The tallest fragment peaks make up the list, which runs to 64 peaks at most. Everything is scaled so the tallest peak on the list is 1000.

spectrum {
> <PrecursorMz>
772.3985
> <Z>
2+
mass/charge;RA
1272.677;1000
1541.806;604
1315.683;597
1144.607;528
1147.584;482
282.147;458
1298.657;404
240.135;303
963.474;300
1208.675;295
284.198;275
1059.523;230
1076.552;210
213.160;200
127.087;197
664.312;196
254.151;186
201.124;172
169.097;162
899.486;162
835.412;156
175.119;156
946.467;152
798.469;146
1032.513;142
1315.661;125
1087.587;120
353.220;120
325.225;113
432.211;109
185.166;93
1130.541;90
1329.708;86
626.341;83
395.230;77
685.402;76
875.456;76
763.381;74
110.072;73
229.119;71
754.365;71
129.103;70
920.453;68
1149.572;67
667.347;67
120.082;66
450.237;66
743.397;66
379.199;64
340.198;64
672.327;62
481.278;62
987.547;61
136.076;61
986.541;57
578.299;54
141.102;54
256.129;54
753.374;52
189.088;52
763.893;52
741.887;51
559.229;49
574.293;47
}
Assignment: EVPAAIQK(carb)AM(ox)EAAR (fairly confident)
Modifications: carbamylation on K8 and oxidation on M10
Source protein: Small ribosomal subunit protein uS5 (rpsE, Q9HWF2)
Residues: 56-69
Organism: Pseudomonas aeruginosa
Order not shown by the fragments: E1-V2, P3-A4, A9-A12
What each peak is:
175.119 y1+
201.124 a2+
229.119 b2+
240.135 int(PAA)
353.220 int(PAAI)
379.199 b4-H2O+
450.237 b5-H2O+
481.278 int(PAAIQ)
574.293 y10++
664.312 y6+
763.381 precursor-H2O++
763.893 precursor-NH3++
835.412 y7+
963.474 y8+
1059.523 y9-NH3+
1076.552 y9+
1147.584 y10+
1298.657 b12+
1315.683 y12+

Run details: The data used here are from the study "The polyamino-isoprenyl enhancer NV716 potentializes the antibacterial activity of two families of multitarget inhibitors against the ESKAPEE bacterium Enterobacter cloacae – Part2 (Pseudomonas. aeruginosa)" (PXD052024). The sample comes from Pseudomonas aeruginosa BWHPSA046. Sample details: strain: PAO1; material: total cell lysate; extract: streptavidin enrichment of desthiobiotin-clicked proteins. Proteolysis: trypsin. Spectra were acquired on Q Exactive Plus. Charge deconvolution was applied to those fragments whose charge was readable.